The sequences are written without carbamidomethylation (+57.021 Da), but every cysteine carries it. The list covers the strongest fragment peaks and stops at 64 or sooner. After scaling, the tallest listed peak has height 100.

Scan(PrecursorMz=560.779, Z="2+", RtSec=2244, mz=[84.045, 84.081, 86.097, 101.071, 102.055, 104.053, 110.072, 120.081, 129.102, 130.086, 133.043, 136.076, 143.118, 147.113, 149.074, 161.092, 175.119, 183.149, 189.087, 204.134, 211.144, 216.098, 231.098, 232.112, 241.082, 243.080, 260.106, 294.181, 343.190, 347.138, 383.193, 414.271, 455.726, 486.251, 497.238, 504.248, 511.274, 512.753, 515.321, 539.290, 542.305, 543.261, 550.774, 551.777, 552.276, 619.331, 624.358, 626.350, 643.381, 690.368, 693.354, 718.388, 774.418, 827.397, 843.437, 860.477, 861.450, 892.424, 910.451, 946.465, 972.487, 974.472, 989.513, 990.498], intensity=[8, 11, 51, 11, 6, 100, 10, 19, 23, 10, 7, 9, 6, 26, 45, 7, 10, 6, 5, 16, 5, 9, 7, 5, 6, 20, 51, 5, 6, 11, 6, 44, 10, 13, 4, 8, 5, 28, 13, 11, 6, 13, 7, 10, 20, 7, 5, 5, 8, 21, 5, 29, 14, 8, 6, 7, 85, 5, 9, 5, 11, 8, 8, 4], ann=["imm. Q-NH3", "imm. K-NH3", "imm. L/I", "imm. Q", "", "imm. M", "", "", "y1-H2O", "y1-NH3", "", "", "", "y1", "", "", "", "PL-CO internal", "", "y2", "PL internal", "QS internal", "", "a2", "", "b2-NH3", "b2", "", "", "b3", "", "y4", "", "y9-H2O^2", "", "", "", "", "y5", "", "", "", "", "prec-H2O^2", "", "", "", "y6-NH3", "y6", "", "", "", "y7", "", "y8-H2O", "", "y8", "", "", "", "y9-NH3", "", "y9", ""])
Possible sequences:
1. MQSMQTPLGK (0.99)
Modified residues: none | Chemical formula: C46H81N13O15S2 | Calculated mass: 1119.5417 Da | Protein: PR domain zinc finger protein 2 (PRDM2, Q13029) | Residues: 1524-1533 | Organism: Homo sapiens | Stretches of unproven order: P7-L8

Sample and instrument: The origin of the sample is Homo sapiens. Recorded for this sample: strain: U2OS; treatment: hydroxyurea; time: 24 h; extract: His10-SUMO-2 conjugate purification (denaturing). enzyme=trypsin. Fragmented using HCD.